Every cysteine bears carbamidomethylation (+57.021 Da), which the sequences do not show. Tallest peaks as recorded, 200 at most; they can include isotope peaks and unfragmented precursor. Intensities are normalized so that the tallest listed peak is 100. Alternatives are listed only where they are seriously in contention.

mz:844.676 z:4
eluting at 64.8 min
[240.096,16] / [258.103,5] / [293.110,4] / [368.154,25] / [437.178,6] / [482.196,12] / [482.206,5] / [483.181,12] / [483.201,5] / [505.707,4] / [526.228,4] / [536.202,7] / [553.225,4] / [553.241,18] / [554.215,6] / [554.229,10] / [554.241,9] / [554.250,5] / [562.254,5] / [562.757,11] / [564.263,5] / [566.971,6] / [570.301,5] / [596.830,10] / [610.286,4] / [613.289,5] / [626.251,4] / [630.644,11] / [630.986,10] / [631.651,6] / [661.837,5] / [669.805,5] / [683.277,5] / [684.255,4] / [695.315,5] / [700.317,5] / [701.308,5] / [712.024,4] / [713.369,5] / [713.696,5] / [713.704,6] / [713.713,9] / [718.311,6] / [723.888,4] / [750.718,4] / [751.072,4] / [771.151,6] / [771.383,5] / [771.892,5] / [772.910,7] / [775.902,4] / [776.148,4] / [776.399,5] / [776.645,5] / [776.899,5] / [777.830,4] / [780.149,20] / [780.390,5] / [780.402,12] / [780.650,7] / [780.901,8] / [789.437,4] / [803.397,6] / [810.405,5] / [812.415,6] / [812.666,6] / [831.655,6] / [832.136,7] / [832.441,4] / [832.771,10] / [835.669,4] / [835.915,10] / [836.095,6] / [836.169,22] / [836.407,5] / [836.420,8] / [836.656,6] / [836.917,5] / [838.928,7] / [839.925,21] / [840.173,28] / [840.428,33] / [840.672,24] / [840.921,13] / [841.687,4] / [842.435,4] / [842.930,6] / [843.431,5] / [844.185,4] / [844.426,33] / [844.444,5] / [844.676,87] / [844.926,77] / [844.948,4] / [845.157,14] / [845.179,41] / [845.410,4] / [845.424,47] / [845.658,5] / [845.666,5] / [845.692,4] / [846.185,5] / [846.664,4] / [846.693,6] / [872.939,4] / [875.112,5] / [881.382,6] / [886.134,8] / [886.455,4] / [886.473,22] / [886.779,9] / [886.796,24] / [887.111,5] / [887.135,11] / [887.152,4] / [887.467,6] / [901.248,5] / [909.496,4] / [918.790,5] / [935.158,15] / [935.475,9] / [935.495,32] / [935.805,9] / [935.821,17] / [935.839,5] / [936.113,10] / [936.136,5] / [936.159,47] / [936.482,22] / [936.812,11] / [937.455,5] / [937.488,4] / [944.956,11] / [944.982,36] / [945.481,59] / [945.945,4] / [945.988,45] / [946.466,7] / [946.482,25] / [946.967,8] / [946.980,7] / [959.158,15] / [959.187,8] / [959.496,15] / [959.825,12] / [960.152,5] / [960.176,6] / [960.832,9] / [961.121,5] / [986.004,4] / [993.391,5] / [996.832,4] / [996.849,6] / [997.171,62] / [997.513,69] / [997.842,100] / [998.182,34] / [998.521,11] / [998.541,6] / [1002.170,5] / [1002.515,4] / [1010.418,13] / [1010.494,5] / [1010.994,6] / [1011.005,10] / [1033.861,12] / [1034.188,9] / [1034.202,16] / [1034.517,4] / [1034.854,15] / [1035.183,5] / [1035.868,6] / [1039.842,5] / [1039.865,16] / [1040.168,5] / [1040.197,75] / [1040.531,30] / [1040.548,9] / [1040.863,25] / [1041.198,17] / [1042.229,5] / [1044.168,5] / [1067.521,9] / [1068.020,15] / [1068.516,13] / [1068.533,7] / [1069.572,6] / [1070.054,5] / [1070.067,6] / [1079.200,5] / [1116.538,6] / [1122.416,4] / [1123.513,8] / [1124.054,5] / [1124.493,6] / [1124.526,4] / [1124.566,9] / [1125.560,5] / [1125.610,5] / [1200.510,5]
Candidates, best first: unknown
Neutral mass: 3374.675 Da

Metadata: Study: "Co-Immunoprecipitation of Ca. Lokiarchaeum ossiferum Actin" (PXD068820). Sample: Candidatus Lokiarchaeum ossiferum. Sample details: material: formaldehyde-crosslinked cell lysate; treatment: anti-Lokiactin antibody pull-down; extract: immunoprecipitation, on-bead digest. For digestion, trypsin was used. Acquired on timsTOF HT.